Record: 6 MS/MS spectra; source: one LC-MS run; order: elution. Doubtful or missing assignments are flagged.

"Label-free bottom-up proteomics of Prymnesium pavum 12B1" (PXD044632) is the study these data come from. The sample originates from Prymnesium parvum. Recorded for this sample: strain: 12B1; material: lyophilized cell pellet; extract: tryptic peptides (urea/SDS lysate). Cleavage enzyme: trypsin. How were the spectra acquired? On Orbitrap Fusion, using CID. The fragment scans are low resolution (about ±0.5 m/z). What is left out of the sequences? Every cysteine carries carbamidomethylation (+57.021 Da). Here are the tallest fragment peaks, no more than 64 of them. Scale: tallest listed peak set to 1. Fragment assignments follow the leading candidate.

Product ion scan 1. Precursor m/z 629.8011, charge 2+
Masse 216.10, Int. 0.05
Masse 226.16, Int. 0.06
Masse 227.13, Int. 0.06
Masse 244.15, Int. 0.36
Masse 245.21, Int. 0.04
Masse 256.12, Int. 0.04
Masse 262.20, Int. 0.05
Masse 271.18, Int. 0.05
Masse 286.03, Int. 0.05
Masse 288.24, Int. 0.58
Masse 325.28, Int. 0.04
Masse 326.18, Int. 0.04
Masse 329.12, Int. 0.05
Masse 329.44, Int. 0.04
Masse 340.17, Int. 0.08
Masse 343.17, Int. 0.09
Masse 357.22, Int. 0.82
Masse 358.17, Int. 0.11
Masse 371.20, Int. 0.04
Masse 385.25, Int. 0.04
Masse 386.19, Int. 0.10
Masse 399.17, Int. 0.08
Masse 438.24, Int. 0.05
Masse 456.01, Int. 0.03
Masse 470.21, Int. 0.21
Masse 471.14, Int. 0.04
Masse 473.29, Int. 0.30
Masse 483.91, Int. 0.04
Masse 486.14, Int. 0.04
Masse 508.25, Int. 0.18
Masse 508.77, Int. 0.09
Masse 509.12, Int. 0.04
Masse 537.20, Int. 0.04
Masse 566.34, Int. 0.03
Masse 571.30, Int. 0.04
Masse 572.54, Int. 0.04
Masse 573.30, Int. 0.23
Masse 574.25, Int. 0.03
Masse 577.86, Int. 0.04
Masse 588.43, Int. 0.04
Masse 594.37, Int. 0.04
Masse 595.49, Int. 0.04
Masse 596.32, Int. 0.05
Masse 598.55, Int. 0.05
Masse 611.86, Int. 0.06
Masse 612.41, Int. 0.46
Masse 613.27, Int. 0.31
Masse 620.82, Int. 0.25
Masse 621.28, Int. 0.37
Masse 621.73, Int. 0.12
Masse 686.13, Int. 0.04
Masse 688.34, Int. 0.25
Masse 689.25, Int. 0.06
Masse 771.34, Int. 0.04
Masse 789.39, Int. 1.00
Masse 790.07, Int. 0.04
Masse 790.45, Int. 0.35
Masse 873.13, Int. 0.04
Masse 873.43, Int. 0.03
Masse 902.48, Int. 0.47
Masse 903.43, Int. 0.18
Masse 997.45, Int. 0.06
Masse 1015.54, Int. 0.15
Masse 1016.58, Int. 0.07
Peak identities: 216.10 is a2 | 226.16 is b2-H2O | 227.13 is b2-NH3 | 244.15 is b2 | 262.20 is y2 | 329.12 is a3 | 340.17 is b3-NH3 | 357.22 is b3 | 358.17 is b3+i | 386.19 is y7-H2O(2+) | 399.17 is y3 | 470.21 is b4 | 471.14 is b4+i | 486.14 is y4 | 508.25 is y9(2+) | 571.30 is b5 | 573.30 is y5 | 574.25 is y5+i | 620.82 is p-H2O(2+) | 688.34 is y6 | 689.25 is y6+i | 771.34 is y7-H2O | 789.39 is y7 | 902.48 is y8 | 903.43 is y8+i | 997.45 is b9 | 1015.54 is y9 | 1016.58 is y9+i
Likeliest peptide: NELITDSSHSR
Conf.: 99%
Other possibilities: none

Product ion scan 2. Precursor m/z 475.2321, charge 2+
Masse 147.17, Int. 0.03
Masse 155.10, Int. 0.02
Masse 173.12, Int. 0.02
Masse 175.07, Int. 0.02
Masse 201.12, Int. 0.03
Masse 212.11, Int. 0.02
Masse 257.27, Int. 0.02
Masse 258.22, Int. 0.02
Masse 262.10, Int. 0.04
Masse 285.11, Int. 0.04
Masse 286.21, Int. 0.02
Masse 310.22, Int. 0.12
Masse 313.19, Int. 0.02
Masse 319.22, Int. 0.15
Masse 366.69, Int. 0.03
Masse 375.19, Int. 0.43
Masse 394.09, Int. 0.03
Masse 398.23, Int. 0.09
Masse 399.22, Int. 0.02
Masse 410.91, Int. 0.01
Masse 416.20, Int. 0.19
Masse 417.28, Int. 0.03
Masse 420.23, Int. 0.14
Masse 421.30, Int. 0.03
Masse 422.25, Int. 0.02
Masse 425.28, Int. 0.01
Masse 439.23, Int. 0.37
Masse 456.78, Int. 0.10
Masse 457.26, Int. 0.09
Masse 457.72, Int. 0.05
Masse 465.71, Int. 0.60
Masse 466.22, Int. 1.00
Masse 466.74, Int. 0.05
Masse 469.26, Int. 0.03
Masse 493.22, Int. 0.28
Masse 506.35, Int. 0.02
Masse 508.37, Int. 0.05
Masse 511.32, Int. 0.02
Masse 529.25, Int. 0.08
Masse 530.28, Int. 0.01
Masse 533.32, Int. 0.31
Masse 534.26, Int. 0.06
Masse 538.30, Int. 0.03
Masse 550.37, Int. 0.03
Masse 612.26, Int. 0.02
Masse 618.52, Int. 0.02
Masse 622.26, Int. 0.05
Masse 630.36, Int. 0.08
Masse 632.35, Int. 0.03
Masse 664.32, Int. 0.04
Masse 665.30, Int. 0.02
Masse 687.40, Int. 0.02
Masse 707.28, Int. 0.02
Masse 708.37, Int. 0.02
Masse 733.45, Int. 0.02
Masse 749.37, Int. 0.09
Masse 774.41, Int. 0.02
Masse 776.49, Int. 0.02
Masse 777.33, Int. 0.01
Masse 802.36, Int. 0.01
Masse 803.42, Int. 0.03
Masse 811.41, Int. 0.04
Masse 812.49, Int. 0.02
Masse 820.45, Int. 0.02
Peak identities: 147.17 is y1 | 173.12 is a2 | 201.12 is b2 | 310.22 is y2 | 375.19 is y6(2+) | 394.09 is b4-H2O | 439.23 is y3 | 466.22 is p-H2O(2+) | 493.22 is b5-H2O | 538.30 is y4 | 612.26 is a6 | 622.26 is b6-H2O | 749.37 is y6
Likeliest peptide: EAPNVEYK
Conf.: 99%
Other possibilities: none

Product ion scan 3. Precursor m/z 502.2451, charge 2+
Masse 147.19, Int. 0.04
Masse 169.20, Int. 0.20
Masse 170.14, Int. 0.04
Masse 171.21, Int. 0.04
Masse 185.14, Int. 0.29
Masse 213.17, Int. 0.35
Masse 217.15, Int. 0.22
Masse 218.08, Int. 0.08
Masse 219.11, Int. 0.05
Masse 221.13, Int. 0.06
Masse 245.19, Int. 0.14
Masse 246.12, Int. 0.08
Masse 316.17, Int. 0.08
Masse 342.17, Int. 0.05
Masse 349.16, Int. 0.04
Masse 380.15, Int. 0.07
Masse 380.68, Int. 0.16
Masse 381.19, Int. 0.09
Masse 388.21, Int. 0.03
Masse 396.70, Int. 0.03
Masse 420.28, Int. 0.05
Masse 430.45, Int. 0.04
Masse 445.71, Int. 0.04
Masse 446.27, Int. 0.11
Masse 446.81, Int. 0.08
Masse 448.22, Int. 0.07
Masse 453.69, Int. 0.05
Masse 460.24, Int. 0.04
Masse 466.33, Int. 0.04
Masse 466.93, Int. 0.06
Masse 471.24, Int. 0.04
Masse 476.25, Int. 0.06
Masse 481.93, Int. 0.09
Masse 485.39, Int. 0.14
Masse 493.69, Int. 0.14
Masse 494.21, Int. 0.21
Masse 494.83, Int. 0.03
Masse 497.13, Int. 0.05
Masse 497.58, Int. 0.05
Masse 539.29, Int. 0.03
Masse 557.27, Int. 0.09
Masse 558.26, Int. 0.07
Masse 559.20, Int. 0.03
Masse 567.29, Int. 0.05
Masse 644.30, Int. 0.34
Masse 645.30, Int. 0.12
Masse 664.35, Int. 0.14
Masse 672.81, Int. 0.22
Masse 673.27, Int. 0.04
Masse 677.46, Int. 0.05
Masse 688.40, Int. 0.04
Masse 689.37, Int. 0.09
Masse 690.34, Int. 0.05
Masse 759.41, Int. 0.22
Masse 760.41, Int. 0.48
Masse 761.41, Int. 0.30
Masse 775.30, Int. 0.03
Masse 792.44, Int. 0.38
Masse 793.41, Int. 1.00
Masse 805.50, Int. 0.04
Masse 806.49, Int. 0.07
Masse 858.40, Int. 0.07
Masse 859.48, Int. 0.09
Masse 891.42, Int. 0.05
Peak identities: 147.19 is y1 | 217.15 is a2 | 245.19 is b2 | 316.17 is b3 | 349.16 is y3 | 380.68 is y7(2+) | 420.28 is y4 | 557.27 is y5 | 688.40 is y6 | 759.41 is y7
Likeliest peptide: LMAMHAAMK
Conf.: 90%
Other possibilities: none

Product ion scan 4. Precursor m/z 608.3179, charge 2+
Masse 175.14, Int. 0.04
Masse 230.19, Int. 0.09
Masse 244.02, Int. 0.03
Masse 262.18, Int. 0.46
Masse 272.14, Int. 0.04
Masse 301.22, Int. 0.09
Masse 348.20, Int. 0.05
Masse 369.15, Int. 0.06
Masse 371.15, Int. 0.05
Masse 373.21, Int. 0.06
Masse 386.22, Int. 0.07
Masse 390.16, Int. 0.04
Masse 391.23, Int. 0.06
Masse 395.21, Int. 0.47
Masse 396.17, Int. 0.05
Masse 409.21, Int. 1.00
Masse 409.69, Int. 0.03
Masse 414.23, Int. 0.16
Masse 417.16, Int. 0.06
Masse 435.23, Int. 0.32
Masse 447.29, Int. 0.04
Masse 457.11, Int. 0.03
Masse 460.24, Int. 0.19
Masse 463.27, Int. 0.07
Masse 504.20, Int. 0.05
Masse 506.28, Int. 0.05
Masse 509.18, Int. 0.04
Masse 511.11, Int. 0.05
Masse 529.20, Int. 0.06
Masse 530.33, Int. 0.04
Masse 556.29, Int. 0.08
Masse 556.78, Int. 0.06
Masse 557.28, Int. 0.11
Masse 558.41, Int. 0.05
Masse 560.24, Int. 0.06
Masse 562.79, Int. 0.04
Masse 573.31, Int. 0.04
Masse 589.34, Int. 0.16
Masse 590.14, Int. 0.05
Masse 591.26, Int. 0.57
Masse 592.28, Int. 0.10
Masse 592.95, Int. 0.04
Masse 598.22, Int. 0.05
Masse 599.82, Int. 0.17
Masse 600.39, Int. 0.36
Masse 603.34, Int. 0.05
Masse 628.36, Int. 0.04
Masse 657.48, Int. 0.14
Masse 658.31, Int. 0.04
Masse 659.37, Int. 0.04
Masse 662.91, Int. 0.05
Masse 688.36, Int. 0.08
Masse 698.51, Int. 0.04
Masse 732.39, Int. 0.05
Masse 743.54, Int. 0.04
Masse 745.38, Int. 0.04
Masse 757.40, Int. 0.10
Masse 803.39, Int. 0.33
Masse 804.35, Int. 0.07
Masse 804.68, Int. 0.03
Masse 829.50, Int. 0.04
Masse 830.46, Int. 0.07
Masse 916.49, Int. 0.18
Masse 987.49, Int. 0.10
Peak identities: 175.14 is y1 | 369.15 is b4-H2O | 371.15 is y3-H2O | 460.24 is y4 | 557.28 is y5 | 558.41 is y5+i | 628.36 is y6 | 659.37 is b8 | 829.50 is y9
Likeliest peptide: VSSLSGGAPADVR
Conf.: 90%
Other possibilities: none

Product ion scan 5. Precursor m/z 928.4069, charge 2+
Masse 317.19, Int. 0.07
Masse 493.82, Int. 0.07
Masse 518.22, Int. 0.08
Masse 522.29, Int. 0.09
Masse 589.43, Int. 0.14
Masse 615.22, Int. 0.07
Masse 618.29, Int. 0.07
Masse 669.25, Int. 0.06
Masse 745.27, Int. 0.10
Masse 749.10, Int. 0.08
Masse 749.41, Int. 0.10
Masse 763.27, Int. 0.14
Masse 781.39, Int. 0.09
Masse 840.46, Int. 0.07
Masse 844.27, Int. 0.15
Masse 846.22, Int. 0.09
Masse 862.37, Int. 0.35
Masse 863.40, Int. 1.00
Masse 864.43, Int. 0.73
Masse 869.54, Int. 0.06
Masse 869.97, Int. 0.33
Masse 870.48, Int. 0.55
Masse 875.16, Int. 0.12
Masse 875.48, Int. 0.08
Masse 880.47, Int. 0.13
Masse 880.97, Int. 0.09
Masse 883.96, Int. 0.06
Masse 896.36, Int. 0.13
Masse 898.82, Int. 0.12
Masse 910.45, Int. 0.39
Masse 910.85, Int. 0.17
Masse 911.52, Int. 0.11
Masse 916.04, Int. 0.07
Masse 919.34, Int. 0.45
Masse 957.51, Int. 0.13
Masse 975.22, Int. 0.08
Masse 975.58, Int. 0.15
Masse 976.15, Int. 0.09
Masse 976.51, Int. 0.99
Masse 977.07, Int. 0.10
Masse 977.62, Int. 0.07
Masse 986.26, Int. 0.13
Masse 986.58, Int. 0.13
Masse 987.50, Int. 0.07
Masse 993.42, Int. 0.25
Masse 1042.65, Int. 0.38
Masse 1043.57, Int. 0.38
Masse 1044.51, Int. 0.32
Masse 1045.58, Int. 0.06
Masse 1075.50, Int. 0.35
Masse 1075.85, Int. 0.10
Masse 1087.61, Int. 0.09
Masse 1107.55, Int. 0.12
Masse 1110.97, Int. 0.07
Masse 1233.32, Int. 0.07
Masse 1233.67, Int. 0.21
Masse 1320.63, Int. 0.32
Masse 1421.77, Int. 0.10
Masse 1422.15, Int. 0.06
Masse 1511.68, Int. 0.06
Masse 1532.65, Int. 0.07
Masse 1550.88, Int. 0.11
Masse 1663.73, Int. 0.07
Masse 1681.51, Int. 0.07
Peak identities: 518.22 is b5-H2O | 589.43 is y5 | 749.41 is y6 | 763.27 is b8-H2O | 781.39 is b8 | 840.46 is y15-H2O(2+) | 862.37 is b9-H2O | 863.40 is y7 | 880.47 is b9 | 883.96 is y16-H2O(2+) | 919.34 is p-H2O(2+) | 975.58 is b10-H2O | 976.51 is y8 | 993.42 is b10 | 1075.50 is y9 | 1107.55 is b11 | 1233.67 is y11 | 1320.63 is y12 | 1421.77 is y13 | 1511.68 is b14 | 1532.65 is y14-H2O | 1550.88 is y14 | 1663.73 is b16-H2O | 1681.51 is b16
Likeliest peptide: ASM[+15.9949]ETSGTVINCEDGLR
Conf.: 99%
Other possibilities: none

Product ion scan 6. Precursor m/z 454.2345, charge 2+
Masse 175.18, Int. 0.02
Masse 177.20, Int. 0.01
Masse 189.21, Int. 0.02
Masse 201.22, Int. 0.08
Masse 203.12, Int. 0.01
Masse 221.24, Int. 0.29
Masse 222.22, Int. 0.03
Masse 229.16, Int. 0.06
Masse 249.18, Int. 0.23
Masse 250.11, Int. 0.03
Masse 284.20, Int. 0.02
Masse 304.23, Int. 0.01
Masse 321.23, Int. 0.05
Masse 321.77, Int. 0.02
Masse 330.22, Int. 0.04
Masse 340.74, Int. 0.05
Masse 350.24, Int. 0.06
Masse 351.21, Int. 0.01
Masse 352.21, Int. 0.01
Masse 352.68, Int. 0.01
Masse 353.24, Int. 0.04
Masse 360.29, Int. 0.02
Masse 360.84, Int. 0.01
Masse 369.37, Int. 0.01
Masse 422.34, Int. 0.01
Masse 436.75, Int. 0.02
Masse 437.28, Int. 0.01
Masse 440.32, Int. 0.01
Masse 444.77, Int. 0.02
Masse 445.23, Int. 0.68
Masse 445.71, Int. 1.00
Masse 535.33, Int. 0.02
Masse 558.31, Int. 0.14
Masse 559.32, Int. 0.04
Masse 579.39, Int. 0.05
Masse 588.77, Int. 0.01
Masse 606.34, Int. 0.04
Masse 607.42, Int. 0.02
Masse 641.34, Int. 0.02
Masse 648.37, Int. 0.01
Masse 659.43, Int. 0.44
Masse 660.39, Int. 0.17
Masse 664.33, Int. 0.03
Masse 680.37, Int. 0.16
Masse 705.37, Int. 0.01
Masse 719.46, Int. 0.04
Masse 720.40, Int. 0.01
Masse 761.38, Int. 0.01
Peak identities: 221.24 is a2 | 249.18 is b2 | 330.22 is y5(2+) | 350.24 is b3 | 351.21 is b3+i | 445.71 is p-H2O(2+) | 558.31 is y4 | 559.32 is y4+i | 659.43 is y5 | 660.39 is y5+i
Likeliest peptide: TFTPQWK
Conf.: 75%
Other possibilities: none